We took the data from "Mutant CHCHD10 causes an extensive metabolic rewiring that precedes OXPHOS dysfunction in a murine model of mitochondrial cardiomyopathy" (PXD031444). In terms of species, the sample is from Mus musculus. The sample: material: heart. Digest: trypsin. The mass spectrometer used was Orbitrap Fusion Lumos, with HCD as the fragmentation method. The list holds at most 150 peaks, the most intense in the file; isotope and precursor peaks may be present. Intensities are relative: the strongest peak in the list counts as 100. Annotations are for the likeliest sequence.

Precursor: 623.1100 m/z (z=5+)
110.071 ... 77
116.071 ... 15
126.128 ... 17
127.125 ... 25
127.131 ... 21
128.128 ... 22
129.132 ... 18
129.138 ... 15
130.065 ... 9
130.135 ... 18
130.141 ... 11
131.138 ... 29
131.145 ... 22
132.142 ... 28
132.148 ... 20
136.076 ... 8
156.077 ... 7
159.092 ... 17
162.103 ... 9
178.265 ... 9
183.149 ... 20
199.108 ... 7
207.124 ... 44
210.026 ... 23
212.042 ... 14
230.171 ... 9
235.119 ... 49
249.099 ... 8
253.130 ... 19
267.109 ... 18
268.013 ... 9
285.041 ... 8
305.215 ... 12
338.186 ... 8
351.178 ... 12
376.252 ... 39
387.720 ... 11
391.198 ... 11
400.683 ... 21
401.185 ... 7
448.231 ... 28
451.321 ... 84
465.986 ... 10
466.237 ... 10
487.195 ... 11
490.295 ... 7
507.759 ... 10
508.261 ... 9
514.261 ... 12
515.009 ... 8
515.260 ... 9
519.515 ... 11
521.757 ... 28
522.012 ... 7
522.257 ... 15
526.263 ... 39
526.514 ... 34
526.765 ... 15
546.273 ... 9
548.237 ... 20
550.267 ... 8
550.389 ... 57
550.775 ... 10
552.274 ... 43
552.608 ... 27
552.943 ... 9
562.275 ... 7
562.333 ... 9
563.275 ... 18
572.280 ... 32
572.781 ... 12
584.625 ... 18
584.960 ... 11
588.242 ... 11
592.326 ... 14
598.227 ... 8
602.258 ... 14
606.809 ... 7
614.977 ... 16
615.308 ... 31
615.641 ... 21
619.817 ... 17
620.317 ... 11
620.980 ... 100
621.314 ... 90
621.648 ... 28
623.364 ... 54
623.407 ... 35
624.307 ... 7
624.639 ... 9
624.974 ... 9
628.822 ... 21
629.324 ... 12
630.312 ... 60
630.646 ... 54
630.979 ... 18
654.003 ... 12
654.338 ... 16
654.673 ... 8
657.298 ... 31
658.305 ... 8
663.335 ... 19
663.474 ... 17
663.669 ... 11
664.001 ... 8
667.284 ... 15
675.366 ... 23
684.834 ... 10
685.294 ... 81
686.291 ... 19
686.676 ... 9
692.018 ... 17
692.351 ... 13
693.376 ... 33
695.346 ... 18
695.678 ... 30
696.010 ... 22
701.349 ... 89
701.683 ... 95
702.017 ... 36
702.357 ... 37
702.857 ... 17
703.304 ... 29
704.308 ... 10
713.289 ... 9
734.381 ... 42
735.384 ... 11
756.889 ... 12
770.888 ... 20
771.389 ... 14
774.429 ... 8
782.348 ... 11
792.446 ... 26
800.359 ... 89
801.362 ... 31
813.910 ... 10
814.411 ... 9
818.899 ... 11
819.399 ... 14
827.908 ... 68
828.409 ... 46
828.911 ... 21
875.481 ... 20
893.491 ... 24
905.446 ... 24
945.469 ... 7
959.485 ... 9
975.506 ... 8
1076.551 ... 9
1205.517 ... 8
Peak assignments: 701.683 is b16^3 iso1, 701.349 is b16^3, 800.359 is y7, 685.294 is y6-H2O, 110.071 is imm(H), 827.908 is b12^2, 630.312 is b14^3, 630.646 is b14^3 iso1, 235.119 is y2-H2O, 828.409 is b12^2 iso1, 552.274 is b12^3, 734.381 is b4, 376.252 is b1, 702.357 is b16^3 iso3, 702.017 is b16^3 iso2, 572.280 is b8^2, 801.362 is y7 iso1, 131.138 is reporter, 703.304 is y6, 132.142 is reporter, 448.231 is internal NPHV, 521.757 is b7^2, 552.608 is b12^3 iso1, 127.125 is reporter, 905.446 is b6, 128.128 is reporter, 131.145 is reporter, 628.822 is b9^2, 828.911 is b12^2 iso2, 127.131 is reporter, 400.683 is y7^2, 132.148 is reporter, 770.888 is b11^2, 548.237 is internal PTGYE, 253.130 is y2, 663.335 is b15^3, 563.275 is b8-H2O^2, 129.132 is reporter, 630.979 is b14^3 iso2, 130.135 is reporter, 267.109 is internal EH, 584.625 is b13^3, 619.817 is b9-H2O^2, 126.128 is reporter, 159.092 is imm(W), 522.257 is b7^2 iso1, 116.071 is y1, 129.138 is reporter, 771.389 is b11^2 iso1, 602.258 is y5, 819.399 is b12-NH3^2, 629.324 is b9^2 iso1, 351.178 is internal HVN, 305.215 is whole tag, 514.261 is b11^3, 572.781 is b8^2 iso1, 818.899 is b12-H2O^2, 130.141 is reporter, 782.348 is y7-H2O, 663.669 is b15^3 iso1, 487.195 is internal GYEH, 735.384 is b4 iso1, 620.317 is b9-H2O^2 iso1, 584.960 is b13^3 iso1, 704.308 is y6 iso1, 562.333 is b2, 552.943 is b12^3 iso2, 136.076 is imm(Y), 664.001 is b15^3 iso2, 249.099 is internal EH-H2O, 199.108 is internal PT, 401.185 is y7^2 iso1
Candidate: [+304.2071]-AWGDGNHTLFHNPHVNPLPTGYEHP
Assignment confidence: secure, 99%
Not ruled out: nothing close
Chemical formula: C136[13C]7H200N38[15N]2O39; Bond coverage: 18 of 24; Protein match: Cytochrome c oxidase subunit 6A2, mitochondrial (Cox6a2, P43023); Protein's organism: Mus musculus; Peptide ends: one end was not made by the enzyme; Order not shown by the fragments: G3-D4, G5-N6, F10-H11, P17-L18, G21-E23